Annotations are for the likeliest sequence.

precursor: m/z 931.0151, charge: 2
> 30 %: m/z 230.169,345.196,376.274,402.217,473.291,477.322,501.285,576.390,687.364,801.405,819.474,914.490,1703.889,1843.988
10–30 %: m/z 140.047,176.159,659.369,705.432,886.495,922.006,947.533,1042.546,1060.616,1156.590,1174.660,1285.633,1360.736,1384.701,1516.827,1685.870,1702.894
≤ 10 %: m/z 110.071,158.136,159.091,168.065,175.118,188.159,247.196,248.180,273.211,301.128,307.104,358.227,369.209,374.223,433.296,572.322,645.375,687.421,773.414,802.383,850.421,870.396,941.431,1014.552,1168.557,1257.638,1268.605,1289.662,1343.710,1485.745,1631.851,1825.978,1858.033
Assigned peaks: {"376.27": "y1", "477.32": "y2", "576.39": "y3", "705.43": "y4", "819.47": "y5", "947.53": "y6", "1060.62": "y7", "1174.66": "y8", "1360.74": "y9", "1516.83": "y11", "345.20": "b1", "402.22": "b2", "501.29": "b3", "687.36": "b4", "801.41": "b5", "914.49": "b6", "1042.55": "b7", "1156.59": "b8", "1285.63": "b9", "1384.70": "b10", "1485.75": "b11", "687.42": "y4-H2O", "1343.71": "y9-NH3", "1268.61": "b9-NH3", "374.22": "a2", "473.29": "a3", "659.37": "a4", "773.41": "a5", "886.50": "a6", "1014.55": "a7", "1257.64": "a9", "922.01": "precursor-H2O++", "301.13": "WN internal", "159.09": "imm(W)", "230.17": "cleaved tag"}
Best match: [+229.1629]-DGVWNLQNEVTK[+229.1629]
Est. probability: 0.99
Molecular formula: C77[13C]8H135N19[15N]2O25 | Calculated monoisotopic mass: 1860.0147 Da | Precursor mass error: +0.5 ppm | Bond coverage: 11 of 11 | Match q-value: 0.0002 | Protein: MPN domain-containing protein (NEMVEDRAFT_v1g185061, A7S335) | Species: Nematostella vectensis

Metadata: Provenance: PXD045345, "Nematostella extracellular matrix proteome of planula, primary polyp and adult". Taxonomy: Nematostella vectensis. Recorded for this sample: material: decellularized mesoglea (extracellular matrix). Peptides were generated by digestion with trypsin. Spectra were acquired on Q Exactive.